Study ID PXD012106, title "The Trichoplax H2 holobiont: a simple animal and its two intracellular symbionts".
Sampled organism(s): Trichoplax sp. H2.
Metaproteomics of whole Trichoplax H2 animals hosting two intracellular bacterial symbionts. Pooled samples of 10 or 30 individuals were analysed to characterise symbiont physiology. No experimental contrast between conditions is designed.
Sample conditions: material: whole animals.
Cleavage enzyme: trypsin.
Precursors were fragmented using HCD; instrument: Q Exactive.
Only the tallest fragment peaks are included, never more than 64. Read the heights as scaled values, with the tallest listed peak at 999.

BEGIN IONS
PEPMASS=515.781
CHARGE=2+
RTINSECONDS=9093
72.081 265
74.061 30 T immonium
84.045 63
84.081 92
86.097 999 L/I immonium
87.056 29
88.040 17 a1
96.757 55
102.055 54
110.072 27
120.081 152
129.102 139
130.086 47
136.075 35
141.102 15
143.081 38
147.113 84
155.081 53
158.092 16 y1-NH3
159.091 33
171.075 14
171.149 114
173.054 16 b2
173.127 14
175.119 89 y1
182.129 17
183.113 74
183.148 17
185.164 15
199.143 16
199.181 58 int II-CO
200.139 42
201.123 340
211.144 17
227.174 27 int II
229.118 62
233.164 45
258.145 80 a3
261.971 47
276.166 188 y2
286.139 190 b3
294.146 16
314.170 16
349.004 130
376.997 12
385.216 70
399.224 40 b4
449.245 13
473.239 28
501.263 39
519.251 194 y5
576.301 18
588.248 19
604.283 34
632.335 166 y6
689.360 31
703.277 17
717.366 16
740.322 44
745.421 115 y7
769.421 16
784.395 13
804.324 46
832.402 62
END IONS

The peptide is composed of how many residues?
10 residues.

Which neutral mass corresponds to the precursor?
1029.547 Da; that is (m/z − 1.00728) times 2.

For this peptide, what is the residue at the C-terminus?
Arginine, written R.

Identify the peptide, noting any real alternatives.
DGIILGADTR
Probability correct: 99%

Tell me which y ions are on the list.
y1, y2, y5, y6 and y7.

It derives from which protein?
Proteasome subunit beta (TRIADDRAFT_21588, B3RNU6, Trichoplax adhaerens), residues 26 to 35.